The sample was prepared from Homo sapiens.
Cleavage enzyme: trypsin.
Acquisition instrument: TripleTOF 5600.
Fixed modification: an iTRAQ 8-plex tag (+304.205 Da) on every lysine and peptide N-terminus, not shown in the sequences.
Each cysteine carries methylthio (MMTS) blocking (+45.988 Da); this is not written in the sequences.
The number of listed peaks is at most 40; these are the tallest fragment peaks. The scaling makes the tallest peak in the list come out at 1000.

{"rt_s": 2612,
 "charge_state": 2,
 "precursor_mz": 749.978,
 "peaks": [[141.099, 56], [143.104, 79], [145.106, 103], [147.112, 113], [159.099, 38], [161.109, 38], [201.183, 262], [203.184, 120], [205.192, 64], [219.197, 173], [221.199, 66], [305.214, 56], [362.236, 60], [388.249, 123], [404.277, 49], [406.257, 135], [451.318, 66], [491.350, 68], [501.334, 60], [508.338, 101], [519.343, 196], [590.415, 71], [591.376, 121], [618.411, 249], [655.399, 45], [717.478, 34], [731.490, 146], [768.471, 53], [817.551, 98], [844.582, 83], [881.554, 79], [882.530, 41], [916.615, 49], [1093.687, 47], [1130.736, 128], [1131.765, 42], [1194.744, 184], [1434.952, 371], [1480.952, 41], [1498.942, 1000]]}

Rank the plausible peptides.
- TLVLLM[Oxidation]GK (very strong)

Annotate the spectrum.
tag ion = 305.214 | b1 = 406.257 | y1 = 451.318 | a2 = 491.350 | b2-H2O = 501.334 | y2 = 508.338 | b2 = 519.343 | a3 = 590.415 | y3-CH4SO = 591.376 | b3 = 618.411 | b4 = 731.490 | y4 = 768.471 | b5 = 844.582 | y5 = 881.554 | y6-CH4SO = 916.615 | y7 = 1093.687 | prec = 1498.942

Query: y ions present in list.
y1, y2, y4, y5 and y7.

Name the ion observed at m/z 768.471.
The m/z 768.471 peak is y4, meaning the last 4 residues (LMGK), charge 1+.

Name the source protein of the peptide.
Profilin-1 (PFN1, P07737), residues 109 to 116.